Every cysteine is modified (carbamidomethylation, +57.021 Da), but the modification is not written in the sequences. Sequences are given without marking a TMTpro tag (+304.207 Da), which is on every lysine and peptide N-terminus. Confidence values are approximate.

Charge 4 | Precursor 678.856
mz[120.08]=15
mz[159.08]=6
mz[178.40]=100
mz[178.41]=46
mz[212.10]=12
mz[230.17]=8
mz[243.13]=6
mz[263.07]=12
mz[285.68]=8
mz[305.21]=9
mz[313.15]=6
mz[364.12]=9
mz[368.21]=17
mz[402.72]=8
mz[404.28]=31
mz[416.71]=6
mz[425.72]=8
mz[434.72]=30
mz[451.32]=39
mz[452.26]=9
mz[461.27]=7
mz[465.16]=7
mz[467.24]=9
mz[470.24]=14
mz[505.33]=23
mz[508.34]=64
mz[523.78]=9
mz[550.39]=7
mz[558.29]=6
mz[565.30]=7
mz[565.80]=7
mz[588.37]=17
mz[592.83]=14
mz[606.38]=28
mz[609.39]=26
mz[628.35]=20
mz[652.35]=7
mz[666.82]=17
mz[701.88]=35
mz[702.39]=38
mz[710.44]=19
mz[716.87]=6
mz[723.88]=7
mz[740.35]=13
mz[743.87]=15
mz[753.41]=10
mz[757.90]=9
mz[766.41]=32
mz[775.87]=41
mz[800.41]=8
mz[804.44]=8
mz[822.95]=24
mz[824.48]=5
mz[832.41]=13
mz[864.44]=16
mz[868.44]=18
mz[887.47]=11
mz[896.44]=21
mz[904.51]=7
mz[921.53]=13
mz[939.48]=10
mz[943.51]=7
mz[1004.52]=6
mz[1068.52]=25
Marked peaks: nothing assigned
Peptide matches: no peptide assigned

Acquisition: The sample comes from Homo sapiens. The study tests whether degrading MDM2 (KTX-049, KT-253) activates p53 more potently than inhibiting it (DS-3032) in Merkel cell carcinoma. In this dataset, virus-positive MCC cell lines MKL-1 and WaGa were treated in triplicate with DMSO, KTX-049 or DS-3032 for 1 or 24 h. Their proteomes were profiled by TMT multiplexing, with each run being one fraction of a cell-line plex. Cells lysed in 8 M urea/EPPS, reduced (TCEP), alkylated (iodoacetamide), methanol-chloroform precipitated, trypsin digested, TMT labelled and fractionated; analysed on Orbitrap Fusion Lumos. Protease used: trypsin. Mass spectrometer: Orbitrap Fusion Lumos. Fragmentation method: HCD.